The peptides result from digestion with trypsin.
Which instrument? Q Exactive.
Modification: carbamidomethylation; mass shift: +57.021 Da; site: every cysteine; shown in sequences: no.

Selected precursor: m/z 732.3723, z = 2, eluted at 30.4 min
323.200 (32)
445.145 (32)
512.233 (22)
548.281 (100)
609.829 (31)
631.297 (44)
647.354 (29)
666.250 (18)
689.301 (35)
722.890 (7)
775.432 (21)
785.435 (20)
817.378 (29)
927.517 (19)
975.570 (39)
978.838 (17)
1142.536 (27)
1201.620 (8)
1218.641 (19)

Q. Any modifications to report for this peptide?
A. No, none.

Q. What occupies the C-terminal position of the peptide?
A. R, arginine.

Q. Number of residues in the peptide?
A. It contains 12 residues.

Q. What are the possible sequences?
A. NMNESLKVPEFR
Match probability: 99%

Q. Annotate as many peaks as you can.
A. y4 (548.281), y8 (975.570), b6 (689.301), y10^2 (609.829), y5 (647.354), b7 (817.378), b10 (1142.536), y6 (775.432), y10 (1218.641), y10-NH3 (1201.620)

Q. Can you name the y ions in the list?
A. y4, y5, y6, y8 and y10.

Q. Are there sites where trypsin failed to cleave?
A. Total missed: 1 (after K7).